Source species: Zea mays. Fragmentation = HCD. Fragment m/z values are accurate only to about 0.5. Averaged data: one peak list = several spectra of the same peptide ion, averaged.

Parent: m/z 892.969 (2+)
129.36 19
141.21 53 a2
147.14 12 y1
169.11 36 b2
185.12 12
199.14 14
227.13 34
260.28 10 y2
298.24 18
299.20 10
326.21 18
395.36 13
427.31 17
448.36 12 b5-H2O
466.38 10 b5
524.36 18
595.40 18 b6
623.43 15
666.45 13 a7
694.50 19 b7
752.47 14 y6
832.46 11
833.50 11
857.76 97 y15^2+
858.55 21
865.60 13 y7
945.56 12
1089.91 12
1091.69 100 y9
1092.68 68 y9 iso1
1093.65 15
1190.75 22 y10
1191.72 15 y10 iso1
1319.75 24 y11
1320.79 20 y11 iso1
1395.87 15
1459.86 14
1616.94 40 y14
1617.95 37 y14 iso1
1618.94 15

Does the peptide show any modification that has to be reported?
None.

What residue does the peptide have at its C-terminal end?
Lysine, symbol K.

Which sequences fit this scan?
APPSIEVPELSFEELK, probability 99%